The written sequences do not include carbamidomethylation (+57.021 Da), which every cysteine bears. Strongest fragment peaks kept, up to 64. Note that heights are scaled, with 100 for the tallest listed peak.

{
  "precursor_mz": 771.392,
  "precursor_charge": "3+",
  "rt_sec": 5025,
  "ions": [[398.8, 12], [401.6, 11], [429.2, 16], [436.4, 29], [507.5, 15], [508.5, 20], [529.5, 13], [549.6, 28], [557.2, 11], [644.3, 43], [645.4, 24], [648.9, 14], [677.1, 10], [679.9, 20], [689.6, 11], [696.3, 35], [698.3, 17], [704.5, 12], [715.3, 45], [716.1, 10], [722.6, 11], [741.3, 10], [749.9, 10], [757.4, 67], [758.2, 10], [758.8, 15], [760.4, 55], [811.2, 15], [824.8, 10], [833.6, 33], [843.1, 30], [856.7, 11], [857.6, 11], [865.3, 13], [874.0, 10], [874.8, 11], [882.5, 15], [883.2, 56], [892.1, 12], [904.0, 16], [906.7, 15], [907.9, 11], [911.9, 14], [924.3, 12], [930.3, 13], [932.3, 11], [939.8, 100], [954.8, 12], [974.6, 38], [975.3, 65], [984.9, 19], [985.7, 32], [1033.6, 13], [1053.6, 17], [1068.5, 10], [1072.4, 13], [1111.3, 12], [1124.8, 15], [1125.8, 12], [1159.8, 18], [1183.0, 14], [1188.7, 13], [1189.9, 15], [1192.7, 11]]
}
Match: GIGHAIVEEFAGFGAVIHTCAR
Confidence: high
Could also be: none close
Modifications: only the fixed ones; Calculated monoisotopic mass: 2311.1532 Da; Matched intensity: 26%; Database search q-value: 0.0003; Protein: Tropinone reductase homolog At1g07440 (At1g07440, P0DKI3); Residues: 25-46; Organism: Arabidopsis thaliana; Order not shown by the fragments: G1-H4, V7-E9, G12-A15, T19-R22
Fragment ions:
  436.4 b5
  507.5 y4
  549.6 b6
  644.3 y5
  645.4 y5 iso1
  757.4 y6
  856.7 y7
  882.5 y16++
  906.7 b9
  974.6 y18++
  1053.6 b10
  1124.8 b11
  1125.8 b11 iso1
  1188.7 y11

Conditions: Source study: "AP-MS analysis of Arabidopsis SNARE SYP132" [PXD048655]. The specimen is from Arabidopsis thaliana. Sample details: material: plasma membrane fraction, GFP-trap co-immunoprecipitate. Digested with trypsin. The mass spectrometer used was LTQ Orbitrap Elite, with CID as the fragmentation method. Low-resolution MS/MS; allow 0.5 m/z on fragment masses.